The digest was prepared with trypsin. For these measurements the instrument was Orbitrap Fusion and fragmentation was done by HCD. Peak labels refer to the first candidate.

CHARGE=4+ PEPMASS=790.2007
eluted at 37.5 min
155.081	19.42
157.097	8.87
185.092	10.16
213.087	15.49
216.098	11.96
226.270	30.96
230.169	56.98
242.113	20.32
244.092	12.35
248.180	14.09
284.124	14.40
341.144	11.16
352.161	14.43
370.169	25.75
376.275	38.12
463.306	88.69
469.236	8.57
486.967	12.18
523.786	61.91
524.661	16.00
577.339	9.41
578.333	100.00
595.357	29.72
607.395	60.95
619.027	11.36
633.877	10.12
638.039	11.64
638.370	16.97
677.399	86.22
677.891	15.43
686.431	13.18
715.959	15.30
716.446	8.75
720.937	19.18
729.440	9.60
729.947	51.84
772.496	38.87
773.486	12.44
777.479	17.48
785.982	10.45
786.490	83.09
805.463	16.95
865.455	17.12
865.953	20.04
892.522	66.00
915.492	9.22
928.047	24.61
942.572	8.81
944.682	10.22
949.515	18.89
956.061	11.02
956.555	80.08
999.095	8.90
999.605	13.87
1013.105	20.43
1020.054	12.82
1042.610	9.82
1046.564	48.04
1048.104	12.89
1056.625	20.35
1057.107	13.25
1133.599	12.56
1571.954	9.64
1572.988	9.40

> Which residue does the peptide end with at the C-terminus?
Lysine (K)

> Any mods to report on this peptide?
Yes, it bears a TMT 6/10/11-plex tag on the N-terminus, a TMT 6/10/11-plex tag on K1, a TMT 6/10/11-plex tag on K2 and a TMT 6/10/11-plex tag on K23.

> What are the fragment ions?
578.333: y3; 463.306: y2; 677.399: y4; 786.490: b9(2+); 956.555: b13(2+); 892.522: b11(2+); 523.786: y8(2+); 607.395: b5(2+); 230.169: whole tag; 729.947: b8(2+); 1046.564: y8; 376.275: y1; 595.357: b11(3+); 370.169: int. PGSQ; 928.047: b12(2+); 1013.105: b14(2+); 1056.625: b15(2+); 242.113: int. SPG; 155.081: int. PG; 720.937: b8-18(2+); 949.515: y7; 777.479: b9-18(2+); 638.370: b13(3+) M+1; 805.463: y5; 524.661: b9(3+); 213.087: int. PD; 284.124: int. PDA; 686.431: b7(2+); 1048.104: b15-17(2+); 1133.599: y9; 244.092: int. GDA; 486.967: b8(3+); 216.098: int. SQ; 638.039: b13(3+); 619.027: b12(3+); 341.144: int. PGDA; 944.682: b2; 185.092: int. SP; 1571.954: b9; 157.097: int. SP-28; 469.236: int. PGSQV

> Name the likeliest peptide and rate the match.
(tmt)-K(tmt)K(tmt)PGDASSLPDAGLSPGSQVDSK(tmt) (secure)

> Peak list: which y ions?
y1, y2, y3, y4, y5, y7, y8 and y9.